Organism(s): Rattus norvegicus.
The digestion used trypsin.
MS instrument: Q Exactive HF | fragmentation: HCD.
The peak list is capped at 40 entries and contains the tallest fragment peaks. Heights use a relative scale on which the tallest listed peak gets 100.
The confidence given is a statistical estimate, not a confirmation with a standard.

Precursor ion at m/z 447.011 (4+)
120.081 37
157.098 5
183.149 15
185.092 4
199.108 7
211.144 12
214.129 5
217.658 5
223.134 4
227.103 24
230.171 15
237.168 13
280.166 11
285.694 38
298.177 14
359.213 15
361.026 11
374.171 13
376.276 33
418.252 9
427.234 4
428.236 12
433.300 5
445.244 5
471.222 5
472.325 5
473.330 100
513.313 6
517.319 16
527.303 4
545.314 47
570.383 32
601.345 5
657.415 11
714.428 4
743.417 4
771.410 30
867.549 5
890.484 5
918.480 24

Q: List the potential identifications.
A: (tmt)-ESVPEFPLSPPK(tmt) (99%)

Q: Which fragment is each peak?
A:
immonium F 120.081
int(SP-CO) 157.098
int(PL-CO) 183.149
int(SP) 185.092
int(PE-CO) 199.108
int(PL) 211.144
int(PE) 227.103
intact tag 230.171
y2²⁺ 237.168
int(PLS-H2O) 280.166
y3²⁺ 285.694
int(PLS) 298.177
b1 359.213
int(PEF) 374.171
y1 376.276
a2 418.252
b2-H2O 428.236
int(FPLS) 445.244
int(PEFP) 471.222
y2 473.330
a3 517.319
b3-H2O 527.303
b3 545.314
y3 570.383
y4 657.415
a5 743.417
b5 771.410
y6 867.549
a6 890.484
b6 918.480

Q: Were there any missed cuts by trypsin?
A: The peptide contains none.

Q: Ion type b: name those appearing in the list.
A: b1, b3, b5 and b6.

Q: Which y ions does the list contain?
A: y1, y2, y3, y4 and y6.

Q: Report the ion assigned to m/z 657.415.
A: At m/z 657.415: y4, corresponding to the last 4 residues (SPPK), charge 1+.